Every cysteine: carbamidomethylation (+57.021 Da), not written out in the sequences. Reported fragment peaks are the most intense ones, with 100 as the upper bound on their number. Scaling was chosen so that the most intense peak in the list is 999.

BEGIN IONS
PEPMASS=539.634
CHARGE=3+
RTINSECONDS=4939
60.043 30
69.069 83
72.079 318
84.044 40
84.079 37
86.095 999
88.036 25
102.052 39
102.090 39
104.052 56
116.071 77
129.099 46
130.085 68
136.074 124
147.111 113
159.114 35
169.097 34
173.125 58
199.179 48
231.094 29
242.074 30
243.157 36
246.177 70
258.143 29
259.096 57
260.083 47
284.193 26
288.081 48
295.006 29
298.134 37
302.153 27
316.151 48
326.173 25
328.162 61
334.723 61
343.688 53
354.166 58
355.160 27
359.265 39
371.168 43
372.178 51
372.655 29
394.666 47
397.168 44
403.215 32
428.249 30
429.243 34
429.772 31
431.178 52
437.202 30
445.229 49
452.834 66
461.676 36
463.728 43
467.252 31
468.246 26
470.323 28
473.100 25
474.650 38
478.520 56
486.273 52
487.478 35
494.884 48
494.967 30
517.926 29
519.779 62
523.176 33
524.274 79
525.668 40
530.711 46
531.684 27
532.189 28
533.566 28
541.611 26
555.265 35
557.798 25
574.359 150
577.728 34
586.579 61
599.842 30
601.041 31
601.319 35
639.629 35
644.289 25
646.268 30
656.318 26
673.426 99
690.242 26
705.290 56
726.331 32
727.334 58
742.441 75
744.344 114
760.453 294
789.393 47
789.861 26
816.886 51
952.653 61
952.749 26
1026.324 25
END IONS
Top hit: EEILGSDLSVSQLVK (0.99)
Formula: C70H121N17O26 | Monoisotopic mass: 1615.8669 Da | Share of listed intensity explained: 48% | Backbone bonds with an ion: 9 of 14 | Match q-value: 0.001 | Protein: Catalase-peroxidase (perA, I3R5Q4) | Organism: Haloferax mediterranei | Neutral mass: 1615.880 Da
Matched peaks: y1 = 147.111, y2 = 246.177, y3 = 359.265, y5 = 574.359, y6 = 673.426, y7 = 760.453, b2 = 259.096, b3 = 372.178, b7 = 744.344, y1-NH3 = 130.085, y7-H2O = 742.441, y9-NH3^2+ = 486.273, y11-H2O^2+ = 557.798, b3-H2O = 354.166, b4-H2O = 467.252, b5-H2O = 524.274, b7-H2O = 726.331, a2 = 231.094, internal LGS = 258.143, internal SDL = 316.151, internal VSQL = 428.249, immonium V = 72.079, immonium E-H2O = 84.044, immonium L/I = 86.095

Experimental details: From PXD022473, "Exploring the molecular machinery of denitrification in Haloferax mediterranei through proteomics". Derived from Haloferax mediterranei ATCC 33500. The peptides come from proteins digested with trypsin. Peptide fragmentation: CID.